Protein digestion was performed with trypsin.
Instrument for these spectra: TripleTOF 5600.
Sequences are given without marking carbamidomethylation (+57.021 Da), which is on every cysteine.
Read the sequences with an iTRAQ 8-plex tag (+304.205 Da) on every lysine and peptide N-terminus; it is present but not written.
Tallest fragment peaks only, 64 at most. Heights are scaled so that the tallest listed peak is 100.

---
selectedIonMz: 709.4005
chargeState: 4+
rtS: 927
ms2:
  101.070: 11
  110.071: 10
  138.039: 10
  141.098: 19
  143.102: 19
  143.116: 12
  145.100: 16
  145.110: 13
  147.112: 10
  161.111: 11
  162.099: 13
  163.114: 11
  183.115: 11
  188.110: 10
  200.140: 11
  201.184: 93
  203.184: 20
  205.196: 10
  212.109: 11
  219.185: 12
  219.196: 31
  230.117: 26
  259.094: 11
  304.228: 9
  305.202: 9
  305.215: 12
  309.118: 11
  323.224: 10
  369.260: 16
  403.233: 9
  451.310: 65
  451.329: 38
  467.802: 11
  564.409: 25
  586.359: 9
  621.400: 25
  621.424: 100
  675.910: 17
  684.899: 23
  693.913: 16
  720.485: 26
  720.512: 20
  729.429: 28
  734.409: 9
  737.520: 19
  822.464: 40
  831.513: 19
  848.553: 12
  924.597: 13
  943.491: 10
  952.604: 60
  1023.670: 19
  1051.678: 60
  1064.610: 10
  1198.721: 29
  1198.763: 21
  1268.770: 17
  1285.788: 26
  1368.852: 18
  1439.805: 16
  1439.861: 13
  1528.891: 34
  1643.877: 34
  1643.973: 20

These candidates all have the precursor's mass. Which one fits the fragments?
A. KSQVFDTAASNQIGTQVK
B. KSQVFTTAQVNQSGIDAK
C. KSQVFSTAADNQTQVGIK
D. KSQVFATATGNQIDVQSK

Final answer: C, KSQVFSTAADNQTQVGIK. A count of matched b and y ions gives 7 for A, 6 for B, 15 for C and 6 for D.

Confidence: 99%
Annotation: 451.310 y1+ +K; 564.409 y2+ +I; 621.424 y3+ +G; 720.485 y4+ +V; 848.553 y5+ +Q; 737.520 b1+ +K; 369.260 b1++; 952.604 b3+ +SQ; 1051.678 b4+ +V; 1198.721 b5+ +F; 1285.788 b6+ +S; 693.913 b7++ +T; 729.429 b8++ +A; 1528.891 b9+ +A; 822.464 b10++ +D; 831.513 y5-NH3+; 467.802 b3-H2O++; 1268.770 b6-NH3+; 684.899 b7-H2O++; 1439.861 b8-H2O+; 924.597 a3+; 101.070 imm. Q; 305.215 intact tag